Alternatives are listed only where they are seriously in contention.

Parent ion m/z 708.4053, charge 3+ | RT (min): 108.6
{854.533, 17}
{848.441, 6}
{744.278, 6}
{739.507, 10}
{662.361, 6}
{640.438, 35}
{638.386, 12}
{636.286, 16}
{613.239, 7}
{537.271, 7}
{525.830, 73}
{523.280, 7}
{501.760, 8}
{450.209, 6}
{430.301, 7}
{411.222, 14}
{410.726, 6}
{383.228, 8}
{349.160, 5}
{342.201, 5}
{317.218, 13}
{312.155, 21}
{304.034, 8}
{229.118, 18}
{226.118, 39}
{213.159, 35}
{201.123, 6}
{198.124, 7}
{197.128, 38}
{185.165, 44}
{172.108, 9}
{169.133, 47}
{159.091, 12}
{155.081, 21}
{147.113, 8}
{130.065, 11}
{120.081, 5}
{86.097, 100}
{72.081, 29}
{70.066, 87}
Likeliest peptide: IVPHNTWPGAPVDVPIIGLK 0.99
Modified residues: none | Chemical formula: C101H159N25O25 | Theoretical neutral mass: 2122.1939 Da | Bonds covered: 11 of 19 | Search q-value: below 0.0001 | Species: Cryptococcus neoformans | Precursor neutral mass: 2122.194 Da | Stretches of unproven order: I1-V2, P3-T6, P8-G9, P11-V12, P15-I16, G18-L19
Ions assigned: immonium P = 70.07; immonium V = 72.08; immonium L/I = 86.10; y1 = 147.11; int. PG = 155.08; immonium W = 159.09; int. VP-28 = 169.13; a2 = 185.17; int. VP = 197.13; b2 = 213.16; int. PGA = 226.12; int. PVD = 312.16; y3 = 317.22; int. PHN = 349.16; int. PVDV = 411.22; y4 = 430.30; int. PHNT = 450.21; b9^2 = 501.76; y10^2 = 525.83; int. PHNTW = 636.29; y13^2 = 638.39; y6 = 640.44; b6 = 662.36; y7 = 739.51; b7 = 848.44; y8 = 854.53

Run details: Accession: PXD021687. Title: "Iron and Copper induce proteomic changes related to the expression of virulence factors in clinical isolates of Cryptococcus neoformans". The sample derives from Cryptococcus neoformans VNI. For digestion, trypsin was used. Instrument | Q Exactive HF.